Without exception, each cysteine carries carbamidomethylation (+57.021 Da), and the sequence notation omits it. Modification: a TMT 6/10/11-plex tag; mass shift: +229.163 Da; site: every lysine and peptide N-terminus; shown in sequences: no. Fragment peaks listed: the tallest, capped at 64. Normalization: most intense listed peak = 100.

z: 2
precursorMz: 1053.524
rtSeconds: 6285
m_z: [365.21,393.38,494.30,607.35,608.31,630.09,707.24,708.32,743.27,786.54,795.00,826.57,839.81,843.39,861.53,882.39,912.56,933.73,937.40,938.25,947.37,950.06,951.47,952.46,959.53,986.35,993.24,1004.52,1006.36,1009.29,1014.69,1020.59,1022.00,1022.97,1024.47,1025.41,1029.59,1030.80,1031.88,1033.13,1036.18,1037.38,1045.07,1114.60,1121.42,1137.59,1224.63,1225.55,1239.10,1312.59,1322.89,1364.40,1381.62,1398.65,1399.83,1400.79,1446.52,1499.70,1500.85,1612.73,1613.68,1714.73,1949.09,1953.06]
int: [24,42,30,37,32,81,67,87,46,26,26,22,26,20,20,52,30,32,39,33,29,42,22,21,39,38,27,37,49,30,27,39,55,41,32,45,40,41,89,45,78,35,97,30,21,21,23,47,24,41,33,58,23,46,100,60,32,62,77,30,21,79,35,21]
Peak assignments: {"707.24": "y6", "937.40": "y8", "1024.47": "y9", "1137.59": "y10", "1224.63": "y11", "1398.65": "y13", "1499.70": "y14", "1612.73": "y15", "393.38": "b1", "494.30": "b2", "607.35": "b3", "708.32": "b4", "882.39": "b6", "1399.83": "b11", "951.47": "b7-H2O", "365.21": "a1", "1381.62": "y13-NH3 or b11-H2O", "1400.79": "b11 isotope", "1613.68": "y15 isotope"}
Rank 1: YTLTSSSLSTECPFGAR
Est. probability: 0.99
Other possibilities: none in contention
Formula: C88[13C]4H145N22[15N]O31S; Monoisotopic mass: 2105.0302 Da; Matched intensity: 31%; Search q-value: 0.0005; Source protein: Exoskeleton protein RP43 (PAPYR_3581, A0ABQ8UP16); Organism: Paratrimastix pyriformis; Residues the ladder does not order: T10-E11, C12-R17

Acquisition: This sample is of Paratrimastix pyriformis origin. Conditions of this sample: material: cells; tmt channels: differential centrifugation subcellular fractions (LOPIT). The peptides come from proteins digested with trypsin. Instrument and fragmentation method: Orbitrap Fusion, CID. Expect fragment mass errors of up to 0.5 m/z.